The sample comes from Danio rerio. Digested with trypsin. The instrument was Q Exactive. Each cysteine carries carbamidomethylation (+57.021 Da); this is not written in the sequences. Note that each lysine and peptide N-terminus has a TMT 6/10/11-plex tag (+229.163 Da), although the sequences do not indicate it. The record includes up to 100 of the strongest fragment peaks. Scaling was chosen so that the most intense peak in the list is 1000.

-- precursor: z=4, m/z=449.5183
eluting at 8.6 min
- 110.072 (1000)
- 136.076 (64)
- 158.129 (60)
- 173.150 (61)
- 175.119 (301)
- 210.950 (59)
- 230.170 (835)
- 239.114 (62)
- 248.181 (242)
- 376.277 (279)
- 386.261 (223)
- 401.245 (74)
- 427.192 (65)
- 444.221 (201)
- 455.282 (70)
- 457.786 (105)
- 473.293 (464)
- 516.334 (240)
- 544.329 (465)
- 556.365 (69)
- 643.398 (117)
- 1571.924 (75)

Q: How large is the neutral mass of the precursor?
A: 1794.044 Da. Working: subtract the proton mass 1.00728 from the m/z, then multiply by 4.

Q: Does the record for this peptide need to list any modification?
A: No modifications to list.

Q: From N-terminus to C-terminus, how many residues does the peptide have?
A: It has 13 residues.

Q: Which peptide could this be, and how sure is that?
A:
#1 VGSAVTHLKPGDR (confidence 99%)

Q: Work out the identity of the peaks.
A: 175.119 y1+, 444.221 y4+, 401.245 y5++, 457.786 y6++, 386.261 b2+, 473.293 b3+, 544.329 b4+, 643.398 b5+, 427.192 y4-NH3+, 455.282 b3-H2O+, 516.334 a4+, 239.114 int TH, 110.072 imm. H, 230.170 whole tag

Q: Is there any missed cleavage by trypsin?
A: No missed sites.